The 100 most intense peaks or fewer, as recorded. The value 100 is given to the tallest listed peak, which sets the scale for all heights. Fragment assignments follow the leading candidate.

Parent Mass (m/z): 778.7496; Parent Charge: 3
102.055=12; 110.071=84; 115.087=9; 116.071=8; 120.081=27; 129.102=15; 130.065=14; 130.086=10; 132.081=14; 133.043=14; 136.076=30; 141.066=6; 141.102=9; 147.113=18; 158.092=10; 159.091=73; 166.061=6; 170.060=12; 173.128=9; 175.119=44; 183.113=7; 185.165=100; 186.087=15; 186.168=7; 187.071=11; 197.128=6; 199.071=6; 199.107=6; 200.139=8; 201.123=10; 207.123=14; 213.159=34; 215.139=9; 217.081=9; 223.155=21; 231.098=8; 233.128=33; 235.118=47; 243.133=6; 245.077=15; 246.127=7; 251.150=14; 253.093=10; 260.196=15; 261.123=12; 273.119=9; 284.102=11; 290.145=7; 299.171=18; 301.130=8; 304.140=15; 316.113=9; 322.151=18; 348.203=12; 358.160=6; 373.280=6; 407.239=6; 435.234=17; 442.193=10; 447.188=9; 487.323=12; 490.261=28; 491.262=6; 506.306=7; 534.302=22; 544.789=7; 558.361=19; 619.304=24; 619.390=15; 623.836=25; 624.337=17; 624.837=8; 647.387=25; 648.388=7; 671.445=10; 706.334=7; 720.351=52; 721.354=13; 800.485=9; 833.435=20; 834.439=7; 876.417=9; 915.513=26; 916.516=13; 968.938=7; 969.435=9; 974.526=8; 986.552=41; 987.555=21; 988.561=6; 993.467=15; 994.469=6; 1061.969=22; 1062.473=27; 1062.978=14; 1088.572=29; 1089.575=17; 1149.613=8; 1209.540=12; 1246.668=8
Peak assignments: y1 +K = 147.113; y2 +L = 260.196; y3 +L = 373.280; y4 +N = 487.323; y5 +A = 558.361; y6 +I = 671.445; y7 +E = 800.485; y8 +D = 915.513; y9 +A = 986.552; y10 +Y = 1149.613; y11 +P = 1246.668; y11++ = 623.836; b2 +VI = 213.159; b5 +SPH = 534.302; b6 +I = 647.387; b9 +PTE = 974.526; b10 +N = 1088.572; b10++ = 544.789; y1-H2O = 129.102; y1-NH3 = 130.086; a2 = 185.165; a5 = 506.306; a6 = 619.390; internal-IAN = 299.171; internal-SPH-H2O = 304.140; internal-ADE = 316.113; internal-SPH = 322.151; internal-PHI = 348.203; internal-DEI = 358.160; internal-ISPH = 435.234; internal-PTEN = 442.193; internal-PYAD = 447.188; E immonium = 102.055; H immonium = 110.071; Y immonium = 136.076; a2 isotope = 186.168; y11++ isotope = 624.337; y11++ 2nd isotope = 624.837; b6 isotope = 648.388; y8 isotope = 916.516; y9 isotope = 987.555; y9 2nd isotope = 988.561; b10 isotope = 1089.575
Sequence: VISPHIPTENPYADEIANLLK
Match confidence: 99%
Lower-ranked matches: none
Modifications: none
Theoretical neutral mass: 2333.2267 Da
Precursor mass error: +0.1 ppm
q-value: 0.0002
Neutral mass: 2333.227 Da
Probable co-eluting peptide: VLWNFDHTLSEC[Carbamidomethyl]LTESIDR, charge 3, m/z 779.04; its peaks: y1 = 175.119; y2 = 290.145; y4 = 490.261; y5 = 619.304; y6 = 720.351; y7 = 833.435; y8 = 993.467; y10 = 1209.540

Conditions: Taxonomy: Brugia malayi. Worm lysis in SDS/DTT, FASP trypsin digestion, optional Fbs1-GYR N-glycopeptide enrichment, PNGase F deglycosylation in 18O water; nanoLC C18 (Aurora 25 cm) 180 min gradient, Q Exactive, top-10 stepped-energy HCD, technical triplicates. Conditions of this sample: material: microfilariae; time: microfilariae; treatment: PNGase F deglycosylation in 18O water; extract: total tryptic peptides (no enrichment). The protease here was trypsin. These are HCD spectra acquired on Q Exactive.